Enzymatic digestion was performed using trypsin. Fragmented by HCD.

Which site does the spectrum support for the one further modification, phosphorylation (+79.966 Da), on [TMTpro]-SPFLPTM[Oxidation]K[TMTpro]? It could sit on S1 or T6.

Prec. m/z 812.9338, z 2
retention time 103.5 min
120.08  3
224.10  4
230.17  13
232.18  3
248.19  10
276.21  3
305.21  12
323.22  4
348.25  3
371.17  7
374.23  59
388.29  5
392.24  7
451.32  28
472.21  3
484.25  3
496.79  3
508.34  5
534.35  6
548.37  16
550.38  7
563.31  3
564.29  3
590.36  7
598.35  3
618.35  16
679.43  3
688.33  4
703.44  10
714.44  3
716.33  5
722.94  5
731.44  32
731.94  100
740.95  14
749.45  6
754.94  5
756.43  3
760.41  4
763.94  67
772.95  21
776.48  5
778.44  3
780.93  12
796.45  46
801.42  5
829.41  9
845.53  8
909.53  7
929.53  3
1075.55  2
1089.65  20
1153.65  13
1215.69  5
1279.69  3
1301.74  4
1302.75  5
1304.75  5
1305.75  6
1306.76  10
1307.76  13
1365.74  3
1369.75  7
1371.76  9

Position of the modification: S1. Written out: [TMTpro]-S[Phospho]PFLPTM[Oxidation]K[TMTpro]. Take y4 at 796.45, b4 at 829.41 and y7 at 1153.65: this evidence fits S1 and not T6.

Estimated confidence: near certain, 99%
Marked peaks:
ion	m/z
Imm-F	120.08
tag ion	305.21
y1	451.32
b1	472.21
y2-CH4SO	534.35
y2	598.35
b3-H3PO4	618.35
a3	688.33
b3	716.33
b4-H3PO4	731.44
precursor-H3PO4++	763.94
y4-H2O	778.44
precursor-CH4SO++	780.93
y4	796.45
a4	801.42
b4	829.41
y5-CH4SO	845.53
y5	909.53
b6-H3PO4	929.53
y7-CH4SO	1089.65
y7	1153.65